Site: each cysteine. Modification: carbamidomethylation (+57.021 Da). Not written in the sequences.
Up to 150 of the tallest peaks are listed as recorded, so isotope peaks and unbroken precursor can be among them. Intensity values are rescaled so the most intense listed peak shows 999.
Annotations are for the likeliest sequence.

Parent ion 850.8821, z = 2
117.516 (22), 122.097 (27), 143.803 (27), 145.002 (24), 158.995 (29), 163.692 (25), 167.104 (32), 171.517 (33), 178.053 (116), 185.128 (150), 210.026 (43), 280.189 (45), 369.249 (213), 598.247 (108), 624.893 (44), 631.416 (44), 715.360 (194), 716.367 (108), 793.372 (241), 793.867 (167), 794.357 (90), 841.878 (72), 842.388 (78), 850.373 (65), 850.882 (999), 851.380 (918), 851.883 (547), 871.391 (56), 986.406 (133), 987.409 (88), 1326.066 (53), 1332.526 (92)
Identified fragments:
* 185.13 = y1
* 369.25 = y3
* 715.36 = y7
* 793.37 = y16^2
* 598.25 = b6
* 871.39 = b9
* 986.41 = b10
* 1332.53 = b14
* 841.88 = prec-H2O^2
* 850.88 = prec^2
* 716.37 = y7 isotope
* 851.38 = prec^2 isotope
* 851.88 = prec^2 2nd isotope
* 987.41 = b10 isotope
First choice: DSGR[+10.0083]GDSVSDSGSDALR[+10.0083] (90%)
Molecular formula: C51[13C]12H105N15[15N]8O31; Calculated monoisotopic mass: 1699.7512 Da; Intensity explained: 80%; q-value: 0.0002; Order taken from the database: S2-D6, S7-S9, S11-D14, A15-L16

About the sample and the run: Species: Homo sapiens. Sample conditions: strain: HEK293; material: cells; extract: streptavidin pulldown; silac mix: light naive cells vs heavy SBP-tagged eIF4A1-expressing cells. The digesting enzyme was trypsin. The measurements were made on Q Exactive.